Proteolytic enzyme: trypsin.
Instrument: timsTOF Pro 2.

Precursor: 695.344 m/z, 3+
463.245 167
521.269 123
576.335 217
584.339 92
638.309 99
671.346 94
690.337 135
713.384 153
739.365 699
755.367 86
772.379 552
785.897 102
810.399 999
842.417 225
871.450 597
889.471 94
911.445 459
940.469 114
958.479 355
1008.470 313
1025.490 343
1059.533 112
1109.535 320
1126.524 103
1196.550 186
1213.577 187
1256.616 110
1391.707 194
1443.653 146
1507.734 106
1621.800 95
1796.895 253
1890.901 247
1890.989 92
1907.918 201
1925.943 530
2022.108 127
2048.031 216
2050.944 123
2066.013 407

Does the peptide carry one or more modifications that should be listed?
Yes: dioxidation on M14.

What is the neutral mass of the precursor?
Applying (m/z − 1.00728) × 3 yields 2083.010 Da.

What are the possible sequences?
SAELNKEVSTNTAM[+31.9898]IQTSK
Confidence: probable, 90%

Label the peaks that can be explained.
810.399 y_7, 739.365 y_6, 871.450 b_8, 772.379 b_7, 1925.943 y_17, 911.445 y_8, 958.479 b_9, 1025.490 y_9, 1008.470 y_9-17, 1796.895 y_16, 842.417 y_15^2, 576.335 y_5, 1907.918 y_17-18, 1213.577 y_11, 1196.550 y_11-17, 463.245 y_4, 521.269 b_10-18^2, 940.469 b_9-18, 1059.533 b_10, 1256.616 b_12-18, 1126.524 y_10, 755.367 b_7-17

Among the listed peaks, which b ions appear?
b7, b8, b9 and b10.

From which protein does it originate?
Keratin, type I cytoskeletal 13 (KRT13, P13646), residues 300 to 318.